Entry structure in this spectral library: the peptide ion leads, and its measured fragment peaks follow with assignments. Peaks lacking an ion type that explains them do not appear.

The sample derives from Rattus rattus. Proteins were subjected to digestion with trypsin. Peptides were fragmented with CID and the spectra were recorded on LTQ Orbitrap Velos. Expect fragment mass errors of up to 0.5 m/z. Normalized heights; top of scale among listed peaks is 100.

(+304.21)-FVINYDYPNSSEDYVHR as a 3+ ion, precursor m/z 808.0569
312.3	9	y(2)
411.3	9	y(3)
452.3	22	b(1)
453.5	7	b(1) isotope
487.9	4	y(8)-H2O++
551.3	34	b(2)
552.4	7	b(2) isotope
574.3	29	y(4)
575.4	10	y(4) isotope
602.5	58	y(10)++
664.5	28	b(3)
665.5	8	b(3) isotope
684.1	48	y(11)++
689.4	21	y(5)
690.4	6	y(5) isotope
778.6	32	b(4)
779.6	8	b(4) isotope
818.4	10	y(6)
819.4	5	y(6) isotope
905.5	30	y(7)
906.5	11	y(7) isotope
936.6	4	y(15)++
941.6	13	b(5)
942.6	6	b(5) isotope
985.9	4	y(16)++
992.5	28	y(8)
993.5	12	y(8) isotope
1056.6	100	b(6)
1057.6	41	b(6) isotope
1106.5	21	y(9)
1107.5	9	y(9) isotope
1124.8	6	b(16)++
1186.6	11	y(10)-NH3
1187.5	6	y(10)-NH3 isotope
1203.6	69	y(10)
1204.5	36	y(10) isotope
1219.6	82	b(7)
1220.6	46	b(7) isotope
1366.6	5	y(11)
1367.6	5	y(11) isotope
Confidence: confident